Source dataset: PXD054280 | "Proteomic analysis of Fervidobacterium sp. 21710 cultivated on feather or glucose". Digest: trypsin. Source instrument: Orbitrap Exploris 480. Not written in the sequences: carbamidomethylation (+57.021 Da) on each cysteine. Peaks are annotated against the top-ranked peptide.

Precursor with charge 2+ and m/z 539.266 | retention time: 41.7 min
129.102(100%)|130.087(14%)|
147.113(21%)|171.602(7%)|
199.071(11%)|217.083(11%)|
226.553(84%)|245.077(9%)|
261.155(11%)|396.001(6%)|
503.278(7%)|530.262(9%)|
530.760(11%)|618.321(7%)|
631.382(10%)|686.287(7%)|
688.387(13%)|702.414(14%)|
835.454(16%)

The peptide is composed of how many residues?
9 residues long.

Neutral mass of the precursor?
Computed: 1076.517 Da. Method: (m/z − 1.00728) × 2.

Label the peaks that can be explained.
147.113 y1, 261.155 y2, 503.278 y4, 631.382 y5, 702.414 y6, 245.077 b2, 129.102 y1-H2O, 130.087 y1-NH3, 686.287 b6-H2O, 217.083 a2, 530.262 parent-H2O^2, 530.760 parent-NH3^2

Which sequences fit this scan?
- EDMAKELNK: near certain, 99%

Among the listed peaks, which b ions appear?
b2.

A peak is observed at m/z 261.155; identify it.
The ion observed at m/z 261.155 is y2. It represents the last 2 residues (NK), charge 1+.

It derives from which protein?
ABC transporter substrate-binding protein (JM64_04050, A0A172T2P8, Fervidobacterium pennivorans), residues 404 to 412 (not unique: other genes encoding it, 2).

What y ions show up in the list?
y1, y2, y4, y5 and y6.